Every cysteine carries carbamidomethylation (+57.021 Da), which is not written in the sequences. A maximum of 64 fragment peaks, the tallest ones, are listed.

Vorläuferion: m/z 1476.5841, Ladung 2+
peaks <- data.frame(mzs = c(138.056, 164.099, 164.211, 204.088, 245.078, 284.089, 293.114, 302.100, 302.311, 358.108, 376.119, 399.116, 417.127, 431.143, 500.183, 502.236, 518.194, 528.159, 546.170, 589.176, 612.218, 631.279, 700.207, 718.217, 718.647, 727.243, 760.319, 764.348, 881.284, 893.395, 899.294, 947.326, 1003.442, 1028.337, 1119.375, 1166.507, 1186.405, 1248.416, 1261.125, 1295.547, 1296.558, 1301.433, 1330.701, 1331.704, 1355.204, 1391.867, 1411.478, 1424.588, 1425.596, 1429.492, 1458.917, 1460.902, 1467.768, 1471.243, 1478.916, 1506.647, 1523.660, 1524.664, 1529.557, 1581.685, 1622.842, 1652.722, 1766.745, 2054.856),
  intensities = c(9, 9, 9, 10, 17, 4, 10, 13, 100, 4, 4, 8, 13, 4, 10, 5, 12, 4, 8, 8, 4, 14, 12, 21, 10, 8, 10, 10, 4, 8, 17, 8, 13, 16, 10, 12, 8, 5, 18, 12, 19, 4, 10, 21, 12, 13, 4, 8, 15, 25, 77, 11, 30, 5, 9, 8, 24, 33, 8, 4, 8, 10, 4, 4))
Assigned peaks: 245.08 is b2; 284.09 is int. EGD-H2O; 293.11 is y2-H2O; 302.10 is int. EGD; 358.11 is b3-H2O; 376.12 is b3; 417.13 is int. EGDD; 431.14 is int. EGDE; 500.18 is b5-H2O; 518.19 is b5; 612.22 is y5; 631.28 is b6; 727.24 is y6; 760.32 is b7; 881.28 is y8-H2O; 899.29 is y8; 1003.44 is b9; 1028.34 is y9; 1166.51 is b10; 1186.41 is y11; 1295.55 is b11; 1296.56 is b11 isotope; 1301.43 is y12; 1411.48 is y14-H2O; 1424.59 is b12; 1429.49 is y14; 1506.65 is b13-NH3; 1523.66 is b13; 1524.66 is b13 isotope; 1766.75 is b16
What it could be:
* EDMAALEKDYEEVGADSAEGDDEGDEY [0.99]
Modified residues: none; Formula: C120H174N28O57S; Calculated monoisotopic mass: 2951.1298 Da; Bonds covered: 16 of 26; Measured neutral mass: 2951.154 Da; Stretches of unproven order: E1-D2, K8-D9, G14-A15, S17-A18, G20-D21, E23-Y27

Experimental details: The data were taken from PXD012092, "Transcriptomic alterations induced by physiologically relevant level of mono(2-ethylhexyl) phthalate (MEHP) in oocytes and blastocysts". The analysed material came from Bos taurus. The study tests whether a physiologically relevant residual level of MEHP (20 nM) during in vitro maturation of bovine oocytes alters the oocytes and the blastocysts derived from them. The oocytes were matured with or without MEHP for 22 h, and a feasibility proteomic comparison was made on pools of 200 mature oocytes per group (control and MEHP). Sample details: material: in vitro matured oocytes (pool of 200). Proteolytic enzyme: trypsin. Recorded on Q Exactive.